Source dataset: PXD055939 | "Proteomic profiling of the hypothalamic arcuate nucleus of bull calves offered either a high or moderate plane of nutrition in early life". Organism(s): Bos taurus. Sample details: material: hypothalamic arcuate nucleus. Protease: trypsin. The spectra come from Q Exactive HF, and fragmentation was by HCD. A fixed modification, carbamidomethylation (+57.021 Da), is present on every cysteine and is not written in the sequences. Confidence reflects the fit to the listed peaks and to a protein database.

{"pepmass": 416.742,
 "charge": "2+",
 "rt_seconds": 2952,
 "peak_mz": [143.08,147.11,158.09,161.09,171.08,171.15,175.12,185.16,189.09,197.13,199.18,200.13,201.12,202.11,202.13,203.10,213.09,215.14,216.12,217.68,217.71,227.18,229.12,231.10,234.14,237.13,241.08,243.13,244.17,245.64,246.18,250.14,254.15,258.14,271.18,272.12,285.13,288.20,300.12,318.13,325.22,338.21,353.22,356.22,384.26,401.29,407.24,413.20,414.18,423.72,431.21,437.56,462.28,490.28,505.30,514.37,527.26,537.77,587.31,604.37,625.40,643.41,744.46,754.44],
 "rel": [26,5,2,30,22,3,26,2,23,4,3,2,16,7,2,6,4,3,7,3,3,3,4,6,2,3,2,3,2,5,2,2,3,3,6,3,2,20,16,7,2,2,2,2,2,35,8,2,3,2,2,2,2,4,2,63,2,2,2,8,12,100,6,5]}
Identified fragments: {"y(1)": 147.11, "y(2)": 234.14, "y(5)": 505.30, "y(6)": 604.37, "b(2)": 229.12, "a(2)": 201.12}
Putative peptide: DLVASLSK
ID confidence: 0.65
Competing matches: other (confidence 0.35)
Measured neutral mass: 831.469 Da